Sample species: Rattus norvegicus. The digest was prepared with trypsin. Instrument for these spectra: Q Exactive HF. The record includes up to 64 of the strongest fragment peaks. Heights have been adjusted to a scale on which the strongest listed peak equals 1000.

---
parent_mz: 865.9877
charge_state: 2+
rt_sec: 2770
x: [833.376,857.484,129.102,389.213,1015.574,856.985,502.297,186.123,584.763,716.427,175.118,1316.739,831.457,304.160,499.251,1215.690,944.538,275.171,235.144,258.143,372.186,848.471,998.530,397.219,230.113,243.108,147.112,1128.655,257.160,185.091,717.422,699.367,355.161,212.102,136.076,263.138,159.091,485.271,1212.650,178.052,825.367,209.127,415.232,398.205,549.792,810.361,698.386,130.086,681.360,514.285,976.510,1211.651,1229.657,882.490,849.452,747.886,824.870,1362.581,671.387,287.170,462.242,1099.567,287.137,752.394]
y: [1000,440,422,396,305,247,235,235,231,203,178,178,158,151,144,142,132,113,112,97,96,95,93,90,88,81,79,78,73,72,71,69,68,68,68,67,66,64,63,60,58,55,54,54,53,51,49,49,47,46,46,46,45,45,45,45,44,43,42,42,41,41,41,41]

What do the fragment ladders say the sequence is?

Taking the precursor at m/z 865.9877 with its charge of 2+, we get a neutral mass of 1729.961 Da.

y ladder, starting at 19.018 for water plus a proton, read from the C-terminus:
y1 147.112: +128.094 = K
y2 275.171: +128.059 = Q
y3 389.213: +114.042 = N
y4 502.297: +113.084 = L/I
y6 716.427: +214.130 = a gap that may be L/I + T (this step gives no order)
y7 831.457: +115.030 = D
y8 944.538: +113.081 = L/I
y9 1015.574: +71.036 = A
y10 1128.655: +113.081 = L/I
y11 1215.690: +87.035 = S
y12 1316.739: +101.049 = T
Taking the last y ion from MH+ leaves 414.23 = residues left unassigned

For the b series, read from the N-terminus and start from a proton (1.007):
b2 230.113: +229.106 = a gap that may be Q + T (this step gives no order)
b3 287.137: +57.024 = G
b4 415.232: +128.095 = K

Reading, N- to C-terminus: (229.106 Da)GKTSLALD(214.130 Da)LNQK (unresolved stretches are given as masses). L is written for L/I.

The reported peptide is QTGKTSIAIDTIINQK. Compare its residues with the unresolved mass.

QT accounts for the 229.106 gap (calc. 229.106).
TI accounts for the 214.130 gap (calc. 214.132).
Total: 1729.957 Da calculated, 1729.961 Da from the precursor.

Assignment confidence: 0.99
Explained peaks:
* 129.10 = y1-H2O
* 130.09 = y1-NH3
* 147.11 = y1
* 186.12 = internal GK
* 212.10 = b2-H2O
* 230.11 = b2
* 243.11 = internal NQ
* 257.16 = y2-H2O
* 258.14 = y2-NH3
* 275.17 = y2
* 287.14 = b3
* 287.17 = internal TGK
* 372.19 = y3-NH3
* 389.21 = y3
* 397.22 = b4-H2O
* 398.21 = b4-NH3
* 415.23 = b4
* 485.27 = y4-NH3
* 499.25 = b5-NH3
* 502.30 = y4
* 549.79 = b11-H2O²⁺
* 698.39 = b7-H2O
* 699.37 = b7-NH3
* 716.43 = y6
* 831.46 = y7
* 856.99 = parent-H2O²⁺
* 857.48 = parent-H2O²⁺ isotope
* 944.54 = y8
* 1015.57 = y9
* 1099.57 = b11-NH3
* 1128.66 = y10
* 1211.65 = b12-H2O
* 1212.65 = b12-NH3
* 1215.69 = y11
* 1316.74 = y12